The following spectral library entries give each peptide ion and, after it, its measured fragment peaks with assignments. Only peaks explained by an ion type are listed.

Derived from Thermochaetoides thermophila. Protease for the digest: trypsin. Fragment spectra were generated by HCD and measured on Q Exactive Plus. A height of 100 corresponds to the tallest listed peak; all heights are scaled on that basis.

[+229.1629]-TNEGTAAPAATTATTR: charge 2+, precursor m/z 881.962
175.119[24] = y1|230.170[48] = whole tag|240.134[9] = internal AAP|303.223[10] = a1|331.218[23] = b1|445.261[14] = b2|546.307[16] = a3|574.304[28] = b3
631.325[13] = b4|704.379[10] = a5|732.374[26] = b5|775.420[10] = a6|803.411[45] = b6|872.452[8] = y9-NH3|872.956[31] = parent-H2O^2|873.455[63] = parent-NH3^2
874.449[100] = b7|889.475[52] = y9|960.513[27] = y10|1031.548[20] = y11|1042.539[15] = b9|1113.574[11] = b10|1132.604[9] = y12|1189.617[33] = y13
1318.658[10] = y14|1432.704[17] = y15
Conf.: very strong